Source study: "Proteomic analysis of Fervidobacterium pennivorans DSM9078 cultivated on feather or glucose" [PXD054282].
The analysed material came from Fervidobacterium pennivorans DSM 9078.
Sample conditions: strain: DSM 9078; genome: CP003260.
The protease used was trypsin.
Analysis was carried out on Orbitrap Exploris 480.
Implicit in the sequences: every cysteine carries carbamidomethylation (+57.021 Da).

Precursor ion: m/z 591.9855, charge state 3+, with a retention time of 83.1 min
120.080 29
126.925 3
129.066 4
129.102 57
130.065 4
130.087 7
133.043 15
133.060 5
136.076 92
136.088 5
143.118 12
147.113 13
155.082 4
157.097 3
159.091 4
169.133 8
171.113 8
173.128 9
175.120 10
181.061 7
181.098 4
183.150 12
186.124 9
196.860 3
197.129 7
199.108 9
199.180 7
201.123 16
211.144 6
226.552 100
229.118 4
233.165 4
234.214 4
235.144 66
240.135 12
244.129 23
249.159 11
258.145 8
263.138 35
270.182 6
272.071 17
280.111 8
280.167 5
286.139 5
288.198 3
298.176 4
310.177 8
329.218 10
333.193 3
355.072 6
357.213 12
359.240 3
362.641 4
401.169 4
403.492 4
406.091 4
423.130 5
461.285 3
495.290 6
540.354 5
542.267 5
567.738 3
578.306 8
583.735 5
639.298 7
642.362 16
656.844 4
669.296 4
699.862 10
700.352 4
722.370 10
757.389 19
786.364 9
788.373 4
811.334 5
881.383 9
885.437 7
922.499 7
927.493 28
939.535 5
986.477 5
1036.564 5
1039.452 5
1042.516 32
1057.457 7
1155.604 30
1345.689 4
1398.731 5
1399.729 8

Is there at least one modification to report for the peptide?
No, nothing to report.

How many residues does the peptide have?
Residue count: 16.

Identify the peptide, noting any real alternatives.
VYISGVLDGIDFGKYK (high, 99%)

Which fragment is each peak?
136.076: Y immonium
235.144: a2
129.102: y1-H2O
263.138: b2
1042.516: y9
1155.604: y10
120.080: F immonium
927.493: y8
244.129: int(SGV)
757.389: y6
642.362: y5
147.113: y1
357.213: int(ISGV)
240.135: int(ISG-H2O)
699.862: y13 2+
258.145: int(ISG)
310.177: y2
1399.729: y13 13C
578.306: y10 2+
130.087: y1-NH3
495.290: y4
270.182: int(GVL)
1398.731: y13
286.139: int(LDG)
401.169: int(DGID)
333.193: int(FGK)

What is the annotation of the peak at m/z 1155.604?
Peak at m/z 1155.604, assigned y10: the last 10 residues (LDGIDFGKYK), charge 1+.

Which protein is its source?
2,3,4,5-tetrahydropyridine-2,6-dicarboxylate N-acetyltransferase (dapH, H9UAB1), residues 30 to 45.

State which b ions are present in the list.
b2.